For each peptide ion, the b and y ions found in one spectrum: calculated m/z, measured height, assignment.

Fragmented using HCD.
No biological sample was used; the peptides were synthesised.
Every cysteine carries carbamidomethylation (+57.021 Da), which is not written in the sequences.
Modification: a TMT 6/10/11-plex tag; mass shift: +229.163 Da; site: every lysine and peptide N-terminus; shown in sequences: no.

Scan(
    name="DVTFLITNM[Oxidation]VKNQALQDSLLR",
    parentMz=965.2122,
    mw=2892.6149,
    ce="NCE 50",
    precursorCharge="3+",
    data=[(175.119,43,"y1"),(288.203,5,"y2"),(345.197,100,"b1"),(401.287,5,"y3"),(444.266,38,"b2"),(488.319,45,"y4"),(545.313,62,"b3"),(603.346,5,"y5"),(692.382,60,"b4"),(731.405,2,"y6"),(805.466,34,"b5"),(807.480,2,"y12^2+"),(844.489,3,"y7"),(915.526,4,"y8"),(918.550,7,"b6"),(1019.597,2,"b7"),(1043.584,2,"y9"),(1133.640,2,"b8"),(1157.627,3,"y10")]
)

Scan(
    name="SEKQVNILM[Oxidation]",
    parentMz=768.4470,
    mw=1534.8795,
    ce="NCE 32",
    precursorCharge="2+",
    data=[(166.053,7,"y1"),(279.137,7,"y2"),(317.202,2,"b1"),(446.245,3,"b2"),(466.284,9,"b4^2+"),(515.818,14,"b5^2+"),(572.840,100,"b6^2+"),(629.382,73,"b7^2+"),(685.924,43,"b8^2+"),(803.503,1,"b3"),(931.561,3,"b4"),(1030.630,3,"b5"),(1144.673,6,"b6"),(1257.757,3,"b7")]
)

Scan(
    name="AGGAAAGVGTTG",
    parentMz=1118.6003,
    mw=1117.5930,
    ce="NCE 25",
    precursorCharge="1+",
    data=[(301.207,9,"b1"),(358.229,5,"b2"),(415.250,6,"b3"),(486.287,24,"b4"),(491.246,2,"y6"),(557.324,46,"b5"),(562.283,3,"y7"),(628.362,66,"b6"),(633.320,3,"y8"),(685.383,40,"b7"),(704.357,1,"y9"),(784.451,100,"b8"),(818.400,7,"y11"),(841.473,26,"b9"),(942.521,33,"b10"),(1043.568,28,"b11")]
)

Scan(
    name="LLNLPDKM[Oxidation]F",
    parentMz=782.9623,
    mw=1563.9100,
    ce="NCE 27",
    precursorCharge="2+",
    data=[(343.254,75,"b1"),(456.338,50,"b2"),(570.381,50,"b3"),(626.905,25,"b7^2+"),(670.380,75,"y3"),(683.465,100,"b4"),(700.423,50,"b8^2+"),(882.459,75,"y5"),(895.545,75,"b6"),(1222.670,25,"y8")]
)

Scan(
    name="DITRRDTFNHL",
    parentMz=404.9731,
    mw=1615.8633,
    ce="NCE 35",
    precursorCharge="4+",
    data=[(132.102,25,"y1"),(269.161,11,"y2"),(291.182,6,"b5^3+"),(329.524,43,"b6^3+"),(345.197,71,"b1"),(358.219,5,"b4^2+"),(363.207,9,"b7^3+"),(383.204,4,"y3"),(387.204,1,"y9^3+"),(412.230,9,"b8^3+"),(424.898,4,"y10^3+"),(436.269,4,"b5^2+"),(450.244,100,"b9^3+"),(458.281,12,"b2"),(493.783,6,"b6^2+"),(495.930,5,"b10^3+"),(544.307,3,"b7^2+"),(559.329,2,"b3"),(617.841,6,"b8^2+"),(674.862,28,"b9^2+"),(715.430,2,"b4")]
)

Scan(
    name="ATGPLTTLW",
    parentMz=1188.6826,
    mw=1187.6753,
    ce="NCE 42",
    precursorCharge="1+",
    data=[(205.097,5,"y1"),(301.207,87,"b1"),(318.181,3,"y2"),(402.255,69,"b2"),(459.276,100,"b3"),(556.329,27,"b4"),(669.413,44,"b5"),(770.461,23,"b6"),(871.509,6,"b7")]
)

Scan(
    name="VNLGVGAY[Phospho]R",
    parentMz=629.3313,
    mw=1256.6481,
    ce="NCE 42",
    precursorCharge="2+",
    data=[(175.119,100,"y1"),(329.239,66,"b1"),(418.149,10,"y2"),(443.282,81,"b2"),(489.186,7,"y3"),(546.207,39,"y4"),(556.366,28,"b3"),(613.387,95,"b4"),(645.276,18,"y5"),(702.297,47,"y6"),(712.456,24,"b5"),(769.477,38,"b6"),(815.381,25,"y7"),(840.514,16,"b7"),(929.424,33,"y8")]
)

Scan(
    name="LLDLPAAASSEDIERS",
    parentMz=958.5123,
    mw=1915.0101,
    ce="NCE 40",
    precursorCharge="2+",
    data=[(262.151,13,"y2"),(343.254,38,"b1"),(391.194,3,"y3"),(456.338,15,"b2"),(504.278,31,"y4"),(571.365,100,"b3"),(619.305,7,"y5"),(684.449,20,"b4"),(748.347,2,"y6"),(781.502,3,"b5"),(835.379,2,"y7"),(852.539,8,"b6"),(922.411,3,"y8"),(923.576,4,"b7"),(993.448,3,"y9"),(994.613,1,"b8"),(1064.485,3,"y10"),(1081.646,1,"b9"),(1135.523,3,"y11"),(1232.575,15,"y12"),(1345.659,14,"y13"),(1412.747,2,"b12"),(1460.686,3,"y14"),(1573.770,2,"y15")]
)

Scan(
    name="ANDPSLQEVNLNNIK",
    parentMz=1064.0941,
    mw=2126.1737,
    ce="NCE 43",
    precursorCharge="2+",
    data=[(301.207,18,"b1"),(376.276,31,"y1"),(415.250,19,"b2"),(489.360,11,"y2"),(530.277,100,"b3"),(603.403,8,"y3"),(627.330,3,"b4"),(714.362,12,"b5"),(717.446,7,"y4"),(799.459,7,"y12^2+"),(827.446,8,"b6"),(830.530,2,"y5"),(944.573,4,"y6"),(955.505,6,"b7"),(1043.641,2,"y7"),(1084.547,7,"b8"),(1172.684,1,"y8"),(1183.616,1,"b9"),(1297.659,2,"b10")]
)

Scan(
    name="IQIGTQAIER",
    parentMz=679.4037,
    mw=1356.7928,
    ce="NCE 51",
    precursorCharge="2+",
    data=[(175.119,80,"y1"),(304.162,11,"y2"),(343.254,64,"b1"),(417.246,5,"y3"),(471.313,100,"b2"),(488.283,6,"y4"),(584.397,18,"b3"),(616.341,2,"y5"),(641.418,27,"b4"),(742.466,12,"b5"),(774.410,4,"y7"),(870.525,6,"b6"),(887.495,2,"y8"),(1015.553,2,"y9")]
)

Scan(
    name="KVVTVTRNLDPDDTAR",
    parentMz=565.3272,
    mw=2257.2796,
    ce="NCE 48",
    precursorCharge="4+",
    data=[(175.119,100,"y1"),(246.156,11,"y2"),(294.218,25,"b1^2+"),(337.659,2,"y6^2+"),(343.752,23,"b2^2+"),(347.204,76,"y3"),(393.286,33,"b3^2+"),(414.948,6,"b7^3+"),(443.810,47,"b4^2+"),(452.962,4,"b8^3+"),(462.231,46,"y4"),(490.657,2,"b9^3+"),(493.344,17,"b5^2+"),(528.999,19,"b10^3+"),(543.868,9,"b6^2+"),(577.258,9,"y5"),(587.428,6,"b1"),(599.693,2,"b12^3+"),(638.035,2,"b13^3+"),(674.310,76,"y6"),(678.940,3,"b8^2+"),(686.497,3,"b2"),(785.565,3,"b3"),(792.995,2,"b10^2+"),(886.613,2,"b4")]
)